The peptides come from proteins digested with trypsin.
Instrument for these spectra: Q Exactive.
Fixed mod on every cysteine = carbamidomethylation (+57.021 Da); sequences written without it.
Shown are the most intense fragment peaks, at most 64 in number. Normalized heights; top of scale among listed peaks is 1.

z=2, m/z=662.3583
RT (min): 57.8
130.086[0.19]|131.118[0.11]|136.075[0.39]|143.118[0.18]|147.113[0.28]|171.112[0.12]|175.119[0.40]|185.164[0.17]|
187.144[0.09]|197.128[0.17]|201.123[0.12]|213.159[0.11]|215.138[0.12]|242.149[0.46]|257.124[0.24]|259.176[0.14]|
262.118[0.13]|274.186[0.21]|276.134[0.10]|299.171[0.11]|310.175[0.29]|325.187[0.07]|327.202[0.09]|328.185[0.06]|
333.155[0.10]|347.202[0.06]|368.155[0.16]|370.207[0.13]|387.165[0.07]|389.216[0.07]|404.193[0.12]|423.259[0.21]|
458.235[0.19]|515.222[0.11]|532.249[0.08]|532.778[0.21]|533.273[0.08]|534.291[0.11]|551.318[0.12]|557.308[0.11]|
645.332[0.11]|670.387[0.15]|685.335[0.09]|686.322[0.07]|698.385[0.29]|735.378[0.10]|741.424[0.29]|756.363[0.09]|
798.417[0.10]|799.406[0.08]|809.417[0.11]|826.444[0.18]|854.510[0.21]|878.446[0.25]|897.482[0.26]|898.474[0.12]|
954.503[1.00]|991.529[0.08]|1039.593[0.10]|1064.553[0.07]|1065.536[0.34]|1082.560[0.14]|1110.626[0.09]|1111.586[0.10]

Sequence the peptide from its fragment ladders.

The precursor is at m/z 662.3583, its charge is 2+, and its neutral mass is 1322.702 Da.

Reading the y ions from the C-terminus, with water plus a proton (19.018) as the start:
y1 147.113: +128.095 = K
y2 310.175: +163.062 = Y
y3 423.259: +113.084 = L/I
y4 551.318: +128.059 = Q
y5 698.385: +147.067 = F
y6 826.444: +128.059 = Q
y7 897.482: +71.038 = A
y8 954.503: +57.021 = G
y9 1082.560: +128.057 = Q
What is left from the last y ion to MH+: 241.15 = a gap that may be L/I + Q (this step gives no order)

b series, read from the N-terminus, beginning at a proton (1.007):
b ion 242.149: +241.142 = a gap that may be L/I + Q (this step gives no order)
b ion 370.207: +128.058 = Q

Combined: <241.142>QGAQFQLYK. These steps give only the mass of each gap. Leu and Ile weigh the same, so both are written L.

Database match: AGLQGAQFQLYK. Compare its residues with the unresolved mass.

Gap 241.142 -> AGL (241.143)
The peptide's calculated mass is 1322.698 Da.

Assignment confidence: firm, 99%
Fragment assignments: 954.503 (y8); 242.149 (b3); 136.075 (immonium Y); 1065.536 (y9-NH3); 310.175 (y2); 698.385 (y5); 147.113 (y1); 897.482 (y7); 257.124 (QGA internal); 423.259 (y3); 130.086 (y1-NH3); 826.444 (y6); 143.118 (GL-CO internal); 1082.560 (y9); 370.207 (b4); 404.193 (QFQ internal); 551.318 (y4); 171.112 (GL internal); 534.291 (y4-NH3); 809.417 (y6-NH3); 299.171 (GLQ internal); 276.134 (QF internal); 756.363 (b8-NH3); 533.273 (y9-NH3²⁺); 389.216 (FQL internal)